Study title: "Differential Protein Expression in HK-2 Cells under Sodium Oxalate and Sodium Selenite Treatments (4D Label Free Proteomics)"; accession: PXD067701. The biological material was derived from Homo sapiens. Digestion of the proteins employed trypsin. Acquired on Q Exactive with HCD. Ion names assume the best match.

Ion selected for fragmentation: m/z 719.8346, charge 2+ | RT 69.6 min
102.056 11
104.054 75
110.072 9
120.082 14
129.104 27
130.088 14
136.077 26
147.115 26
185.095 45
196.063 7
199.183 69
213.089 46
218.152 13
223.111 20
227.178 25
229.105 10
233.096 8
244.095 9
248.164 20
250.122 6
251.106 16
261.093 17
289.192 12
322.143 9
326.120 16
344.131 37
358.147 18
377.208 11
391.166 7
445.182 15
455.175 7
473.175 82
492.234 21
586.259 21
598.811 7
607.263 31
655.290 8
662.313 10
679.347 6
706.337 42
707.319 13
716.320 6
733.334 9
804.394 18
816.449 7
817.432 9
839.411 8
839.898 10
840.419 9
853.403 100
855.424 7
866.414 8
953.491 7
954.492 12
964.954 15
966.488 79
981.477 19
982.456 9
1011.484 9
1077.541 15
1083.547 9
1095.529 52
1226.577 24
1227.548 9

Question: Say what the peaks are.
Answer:
853.40  y7
473.18  b4
966.49  y8
104.05  imm(M)
1095.53  y9
213.09  b2
185.10  a2
706.34  y6
344.13  b3
607.26  y5
129.10  y1-H2O
147.12  y1
1226.58  y10
586.26  b5
492.23  y4
248.16  y2
358.15  internal PME
261.09  internal ME
326.12  b3-H2O
445.18  a4
130.09  y1-NH3
120.08  imm(F)
102.06  imm(E)
377.21  y3
662.31  y11^2
733.33  b6
233.10  internal ME-CO

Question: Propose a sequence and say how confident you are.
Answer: DPMEIFVDDETK 99%

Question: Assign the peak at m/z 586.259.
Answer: m/z 586.259, ion b5, the first 5 residues (DPMEI), charge 1+.

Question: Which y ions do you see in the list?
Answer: y1, y2, y3, y4, y5, y6, y7, y8, y9, y10 and y11.

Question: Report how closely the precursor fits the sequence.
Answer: That is an error of +14.8 ppm, since the calculated m/z is 719.8240.